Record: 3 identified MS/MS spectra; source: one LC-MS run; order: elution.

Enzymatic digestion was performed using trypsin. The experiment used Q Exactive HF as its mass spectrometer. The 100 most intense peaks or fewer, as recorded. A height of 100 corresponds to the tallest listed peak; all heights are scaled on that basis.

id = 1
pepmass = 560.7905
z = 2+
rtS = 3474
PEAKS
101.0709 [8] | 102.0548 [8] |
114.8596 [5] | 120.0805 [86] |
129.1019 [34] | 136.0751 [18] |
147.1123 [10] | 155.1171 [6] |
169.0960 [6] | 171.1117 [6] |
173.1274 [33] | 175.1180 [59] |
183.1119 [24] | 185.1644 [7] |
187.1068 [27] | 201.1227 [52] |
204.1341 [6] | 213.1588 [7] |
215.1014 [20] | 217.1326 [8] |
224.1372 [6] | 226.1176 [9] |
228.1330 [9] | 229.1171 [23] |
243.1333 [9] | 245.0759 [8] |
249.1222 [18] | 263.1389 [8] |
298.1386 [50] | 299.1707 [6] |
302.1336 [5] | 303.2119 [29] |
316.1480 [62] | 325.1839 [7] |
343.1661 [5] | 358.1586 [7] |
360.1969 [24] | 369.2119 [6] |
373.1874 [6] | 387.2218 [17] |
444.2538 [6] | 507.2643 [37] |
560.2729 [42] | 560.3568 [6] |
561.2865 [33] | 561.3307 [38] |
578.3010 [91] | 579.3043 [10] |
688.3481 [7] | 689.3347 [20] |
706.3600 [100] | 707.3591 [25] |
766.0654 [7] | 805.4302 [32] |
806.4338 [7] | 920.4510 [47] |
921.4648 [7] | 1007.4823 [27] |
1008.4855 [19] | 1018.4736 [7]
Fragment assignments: y1 175.1180; y3 360.1969; y4 507.2643; y5 578.3010; y6 706.3600; y7 805.4302; y8 920.4510; y9 1007.4823; b2 201.1227; b3 316.1480; y3-NH3 343.1661; y6-NH3 689.3347; b2-H2O 183.1119; b3-H2O 298.1386; a2 173.1274; DV-CO internal 187.1068; DV internal 215.1014; VQ internal 228.1330; VQA internal 299.1707; SDV internal 302.1336; Q immonium 101.0709; F immonium 120.0805; y5 M+1 579.3043; y6 M+1 707.3591; y7 M+1 806.4338; y9 M+1 1008.4855
Rank 1: LSDVQAFANR
Chance of being right: 0.99
Alternative assignments: none

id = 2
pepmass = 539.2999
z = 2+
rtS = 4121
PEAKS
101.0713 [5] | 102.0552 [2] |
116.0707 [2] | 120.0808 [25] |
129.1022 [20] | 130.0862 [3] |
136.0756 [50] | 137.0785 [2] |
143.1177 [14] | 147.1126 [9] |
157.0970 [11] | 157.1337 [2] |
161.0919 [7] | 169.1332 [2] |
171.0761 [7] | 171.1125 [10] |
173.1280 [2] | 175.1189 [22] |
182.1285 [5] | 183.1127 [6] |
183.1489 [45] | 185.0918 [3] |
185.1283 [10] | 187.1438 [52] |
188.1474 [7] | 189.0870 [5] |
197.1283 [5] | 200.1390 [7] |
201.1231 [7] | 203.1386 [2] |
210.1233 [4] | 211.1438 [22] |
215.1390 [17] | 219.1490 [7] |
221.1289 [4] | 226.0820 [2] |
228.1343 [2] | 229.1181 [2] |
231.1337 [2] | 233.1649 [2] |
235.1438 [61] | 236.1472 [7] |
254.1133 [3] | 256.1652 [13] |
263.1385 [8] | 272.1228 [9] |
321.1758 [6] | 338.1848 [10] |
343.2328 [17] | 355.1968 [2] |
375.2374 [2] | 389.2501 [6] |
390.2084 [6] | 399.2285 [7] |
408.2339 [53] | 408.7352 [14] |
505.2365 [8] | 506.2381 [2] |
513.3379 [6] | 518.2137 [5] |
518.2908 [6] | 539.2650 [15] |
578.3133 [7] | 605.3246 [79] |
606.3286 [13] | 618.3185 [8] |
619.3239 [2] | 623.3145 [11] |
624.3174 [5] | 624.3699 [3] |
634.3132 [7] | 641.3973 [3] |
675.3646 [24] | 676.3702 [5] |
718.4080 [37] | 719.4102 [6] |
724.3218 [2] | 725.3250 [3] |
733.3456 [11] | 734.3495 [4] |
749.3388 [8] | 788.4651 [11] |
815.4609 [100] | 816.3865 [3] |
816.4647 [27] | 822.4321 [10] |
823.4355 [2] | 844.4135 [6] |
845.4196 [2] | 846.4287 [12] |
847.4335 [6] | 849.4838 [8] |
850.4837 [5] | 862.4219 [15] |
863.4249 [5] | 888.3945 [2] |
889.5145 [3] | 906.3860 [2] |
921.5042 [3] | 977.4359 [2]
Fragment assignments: y1 175.1189; y3 389.2501; y4 518.2908; y5 605.3246; y6 718.4080; y7 815.4609; y7^2 408.2339; b2 263.1385; y7-H2O^2 399.2285; a2 235.1438; VP-CO internal 169.1332; LS-CO internal 173.1280; LS-H2O internal 183.1127; PL-CO internal 183.1489; TI-CO internal 187.1438; VP internal 197.1283; LS internal 201.1231; PL internal 211.1438; TI internal 215.1390; E immonium 102.0552; Y immonium 136.0756; Y immonium M+1 137.0785; TI-CO internal M+1 188.1474; a2 M+1 236.1472; y7^2 M+1 408.7352; y5 M+1 606.3286; y6 M+1 719.4102; y7 M+1 816.4647
Rank 1: YVPLSETIR
Chance of being right: 0.99
Alternative assignments: none

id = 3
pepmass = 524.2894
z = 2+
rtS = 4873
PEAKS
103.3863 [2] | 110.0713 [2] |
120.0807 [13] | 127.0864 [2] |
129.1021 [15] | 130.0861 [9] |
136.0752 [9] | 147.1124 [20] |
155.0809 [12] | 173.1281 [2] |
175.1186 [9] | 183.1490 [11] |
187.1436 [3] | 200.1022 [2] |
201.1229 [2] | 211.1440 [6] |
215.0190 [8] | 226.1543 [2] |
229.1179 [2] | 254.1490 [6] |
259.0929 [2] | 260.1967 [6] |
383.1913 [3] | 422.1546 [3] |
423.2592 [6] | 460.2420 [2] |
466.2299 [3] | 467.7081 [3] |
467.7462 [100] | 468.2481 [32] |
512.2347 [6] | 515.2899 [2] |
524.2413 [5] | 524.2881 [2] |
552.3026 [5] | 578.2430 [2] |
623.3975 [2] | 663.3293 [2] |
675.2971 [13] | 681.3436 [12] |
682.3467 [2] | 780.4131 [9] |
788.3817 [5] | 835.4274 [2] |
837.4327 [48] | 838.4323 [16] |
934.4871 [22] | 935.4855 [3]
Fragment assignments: y1 147.1124; y2 260.1967; y3 423.2592; y4 552.3026; y5 681.3436; y6 780.4131; y7 837.4327; y8 934.4871; y8^2 467.7462; b2 211.1440; b7 788.3817; y1-H2O 129.1021; y1-NH3 130.0861; y5-H2O 663.3293; a2 183.1490; prec^2 524.2881; PG-CO internal 127.0864; PG internal 155.0809; VE-CO internal 201.1229; VE internal 229.1179; PGV internal 254.1490; EE internal 259.0929; PGVE internal 383.1913; EEY internal 422.1546; PGVEE internal 512.2347; PGVEEY internal 675.2971; Y immonium 136.0752; y8^2 M+1 468.2481; y5 M+1 682.3467; y7 M+1 838.4323; y8 M+1 935.4855
Rank 1: LPGVEEYIK
Chance of being right: 0.99
Alternative assignments: none